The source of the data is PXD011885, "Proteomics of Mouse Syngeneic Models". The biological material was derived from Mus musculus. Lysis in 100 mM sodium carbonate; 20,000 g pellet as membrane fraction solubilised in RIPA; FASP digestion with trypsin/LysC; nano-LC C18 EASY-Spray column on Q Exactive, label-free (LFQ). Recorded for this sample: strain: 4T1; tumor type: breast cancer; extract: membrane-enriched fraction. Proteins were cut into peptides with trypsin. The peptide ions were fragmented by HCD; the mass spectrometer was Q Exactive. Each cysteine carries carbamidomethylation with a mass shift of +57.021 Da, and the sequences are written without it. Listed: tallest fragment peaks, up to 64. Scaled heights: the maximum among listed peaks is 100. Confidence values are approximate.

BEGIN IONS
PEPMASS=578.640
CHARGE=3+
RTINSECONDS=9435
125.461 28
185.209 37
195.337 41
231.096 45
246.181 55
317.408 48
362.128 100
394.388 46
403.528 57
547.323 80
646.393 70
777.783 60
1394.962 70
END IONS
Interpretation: TEGWIIDCLVAMVVK
Confidence in the match: highly likely
Mods: only the fixed ones
Theoretical neutral mass: 1732.8892 Da
Intensity explained: 34%
Cleavages seen: 4 of 14
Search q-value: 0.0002
Taxon: Mus musculus
Precursor neutral mass: 1732.898 Da
Order not fixed by the main ion series: T1-E2, G3-L9, A11-V13, V14-K15
Peak labels:
231.096  b2+
246.181  y2+
547.323  y5+
646.393  y6+